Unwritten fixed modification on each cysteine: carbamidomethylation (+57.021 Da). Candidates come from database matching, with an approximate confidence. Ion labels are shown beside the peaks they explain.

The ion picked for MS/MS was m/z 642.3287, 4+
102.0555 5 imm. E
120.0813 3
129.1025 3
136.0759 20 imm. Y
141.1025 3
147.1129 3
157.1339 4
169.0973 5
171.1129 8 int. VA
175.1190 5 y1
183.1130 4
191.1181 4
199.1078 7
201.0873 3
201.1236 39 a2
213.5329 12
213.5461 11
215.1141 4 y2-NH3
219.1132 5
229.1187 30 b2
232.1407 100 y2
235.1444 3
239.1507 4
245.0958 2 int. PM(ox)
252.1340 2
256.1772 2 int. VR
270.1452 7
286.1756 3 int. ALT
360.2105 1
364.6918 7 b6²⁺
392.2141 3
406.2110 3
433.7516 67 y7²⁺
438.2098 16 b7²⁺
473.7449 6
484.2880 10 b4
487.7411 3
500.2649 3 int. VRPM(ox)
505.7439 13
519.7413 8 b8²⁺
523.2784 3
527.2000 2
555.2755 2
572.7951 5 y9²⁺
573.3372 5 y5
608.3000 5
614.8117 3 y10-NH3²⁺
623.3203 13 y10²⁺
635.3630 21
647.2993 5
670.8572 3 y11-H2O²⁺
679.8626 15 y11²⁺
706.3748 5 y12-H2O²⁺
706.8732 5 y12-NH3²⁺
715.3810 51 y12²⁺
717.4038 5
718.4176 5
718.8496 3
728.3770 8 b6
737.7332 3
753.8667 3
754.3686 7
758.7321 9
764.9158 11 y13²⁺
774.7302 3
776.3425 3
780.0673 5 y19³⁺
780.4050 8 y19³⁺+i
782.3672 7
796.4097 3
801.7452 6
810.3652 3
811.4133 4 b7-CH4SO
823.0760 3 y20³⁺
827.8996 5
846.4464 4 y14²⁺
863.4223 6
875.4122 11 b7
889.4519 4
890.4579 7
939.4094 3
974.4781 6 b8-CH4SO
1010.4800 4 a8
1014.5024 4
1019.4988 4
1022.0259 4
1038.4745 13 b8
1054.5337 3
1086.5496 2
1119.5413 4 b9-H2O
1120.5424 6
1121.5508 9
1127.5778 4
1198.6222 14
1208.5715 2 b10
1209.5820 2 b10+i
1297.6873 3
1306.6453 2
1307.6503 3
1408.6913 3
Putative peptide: VEVRPM(ox)M(ox)YVALTYDHRLIDGR
Conf.: almost certain, 99%
Precursor error: +1.0 ppm
Share of listed intensity explained: 64%
Backbone bonds with an ion: 14 of 20

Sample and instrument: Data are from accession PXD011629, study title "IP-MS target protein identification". Enzyme used for proteolysis: trypsin. The spectra were recorded with HCD fragmentation.